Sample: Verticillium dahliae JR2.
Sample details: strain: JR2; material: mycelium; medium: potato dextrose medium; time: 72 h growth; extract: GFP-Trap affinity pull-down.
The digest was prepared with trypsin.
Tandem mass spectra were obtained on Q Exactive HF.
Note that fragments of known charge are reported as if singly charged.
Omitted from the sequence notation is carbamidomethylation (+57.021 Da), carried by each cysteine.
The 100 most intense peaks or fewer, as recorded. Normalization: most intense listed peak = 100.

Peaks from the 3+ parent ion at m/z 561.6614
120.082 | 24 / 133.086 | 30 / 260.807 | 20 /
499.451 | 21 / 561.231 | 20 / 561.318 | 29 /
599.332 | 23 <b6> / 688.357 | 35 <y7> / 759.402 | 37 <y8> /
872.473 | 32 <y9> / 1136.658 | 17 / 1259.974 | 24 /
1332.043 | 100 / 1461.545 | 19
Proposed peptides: {"VSLADLIVLAGNAAVEK": "probable"}
Molecular formula: C75H131N19O24
Calculated monoisotopic mass: 1681.9614 Da
Precursor mass error: +0.6 ppm
Matched intensity: 29%
Backbone bonds with an ion: 4 of 16
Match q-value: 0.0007
Measured neutral mass: 1681.962 Da
Order taken from the database: V1-L6, I7-V8, G11-K17